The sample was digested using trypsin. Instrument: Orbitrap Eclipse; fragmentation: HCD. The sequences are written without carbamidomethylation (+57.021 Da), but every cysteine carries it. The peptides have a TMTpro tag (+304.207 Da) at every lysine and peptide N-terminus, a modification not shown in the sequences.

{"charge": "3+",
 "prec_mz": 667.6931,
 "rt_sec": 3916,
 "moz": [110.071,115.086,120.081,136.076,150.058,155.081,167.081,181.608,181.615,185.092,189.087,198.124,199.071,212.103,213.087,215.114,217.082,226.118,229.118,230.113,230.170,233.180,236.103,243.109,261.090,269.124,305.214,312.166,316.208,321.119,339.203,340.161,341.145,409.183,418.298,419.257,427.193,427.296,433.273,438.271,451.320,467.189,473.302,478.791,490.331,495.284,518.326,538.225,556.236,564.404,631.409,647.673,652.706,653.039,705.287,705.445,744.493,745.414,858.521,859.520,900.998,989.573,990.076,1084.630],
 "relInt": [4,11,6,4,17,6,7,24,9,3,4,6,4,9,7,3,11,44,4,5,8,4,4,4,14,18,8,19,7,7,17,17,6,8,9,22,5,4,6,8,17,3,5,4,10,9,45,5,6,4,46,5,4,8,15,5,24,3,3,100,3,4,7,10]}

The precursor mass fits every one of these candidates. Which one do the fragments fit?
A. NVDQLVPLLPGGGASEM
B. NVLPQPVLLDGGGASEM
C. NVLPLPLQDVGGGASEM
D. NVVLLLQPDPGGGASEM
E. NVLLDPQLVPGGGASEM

E, i.e. NVLLDPQLVPGGGASEM. b and y ions matched in the spectrum: 4 for A, 4 for B, 4 for C, 4 for D and 8 for E.

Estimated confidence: secure
Matched peaks:
m/z 150.058: y1
m/z 155.081: int PG
m/z 185.092: int DP-CO
m/z 189.087: int SE-CO
m/z 198.124: int PQ-CO
m/z 199.071: int SE-H2O
m/z 212.103: int PGG
m/z 213.087: int DP
m/z 217.082: int SE
m/z 226.118: int PQ
m/z 229.118: int LD
m/z 243.109: int GGGA
m/z 261.090: y2-H2O
m/z 269.124: int PGGG
m/z 305.214: tag ion
m/z 339.203: int PQL
m/z 340.161: int PGGGA
m/z 341.145: int DPQ
m/z 419.257: b1
m/z 427.193: int PGGGAS
m/z 438.271: int PQLV
m/z 490.331: a2
m/z 518.326: b2
m/z 631.409: b3
m/z 705.287: y8
m/z 744.493: b4
m/z 859.520: b5
m/z 1084.630: b7